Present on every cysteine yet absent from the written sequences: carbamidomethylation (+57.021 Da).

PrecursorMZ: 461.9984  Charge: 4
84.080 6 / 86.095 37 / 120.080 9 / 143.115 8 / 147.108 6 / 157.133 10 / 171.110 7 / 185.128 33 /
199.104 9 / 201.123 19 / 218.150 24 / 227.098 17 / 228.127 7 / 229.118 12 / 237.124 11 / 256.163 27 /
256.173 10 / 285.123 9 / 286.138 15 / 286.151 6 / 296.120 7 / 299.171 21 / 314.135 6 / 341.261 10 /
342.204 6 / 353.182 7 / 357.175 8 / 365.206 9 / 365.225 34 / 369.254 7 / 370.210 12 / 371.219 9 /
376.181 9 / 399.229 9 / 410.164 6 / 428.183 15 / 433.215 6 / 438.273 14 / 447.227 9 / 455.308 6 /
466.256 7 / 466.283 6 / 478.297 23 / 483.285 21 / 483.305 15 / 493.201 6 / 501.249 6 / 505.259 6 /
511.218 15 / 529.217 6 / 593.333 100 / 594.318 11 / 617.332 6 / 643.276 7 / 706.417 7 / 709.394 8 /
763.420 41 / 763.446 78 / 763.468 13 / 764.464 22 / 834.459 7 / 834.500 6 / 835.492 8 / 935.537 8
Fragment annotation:
  218.150 y2 +AK
  365.225 y3 +F
  478.297 y4 +I
  593.333 y5 +D
  706.417 y6 +L
  763.446 y7 +G
  834.459 y8 +A
  935.537 y9 +T
  185.128 b2 +LA
  256.163 b3 +A
  369.254 b4 +L
  483.285 b5 +N
  709.394 b7 +PE
  201.123 y2-NH3
  157.133 a2
  229.118 int(LD)
  299.171 int(ALN)
  314.135 int(PES)
  342.204 int(LDI)
  370.210 int(AALN)
  399.229 int(GLDI)
  428.183 int(NPES)
  447.227 int(DIFA)
  84.080 K-NH3 immonium
  86.095 L/I immonium
  120.080 F immonium
Sequence: LAALNPESNTAGLDIFAK (almost certain, 99%)
PTMs: none | Chemical formula: C82H133N21O27 | Mass error: -1.9 ppm | Matched intensity: 59% | Backbone bonds with an ion: 13 of 17 | From protein: Chloride intracellular channel protein 1 (CLIC1, O00299) | Protein positions: 96-113 | Measured neutral mass: 1843.964 Da | Stretches of unproven order: L1-A2, P6-E7, S8-N9, A17-K18

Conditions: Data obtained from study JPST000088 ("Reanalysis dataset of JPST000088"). The sample was prepared from Homo sapiens. Cleaved with trypsin. Acquisition was done on TripleTOF 5600.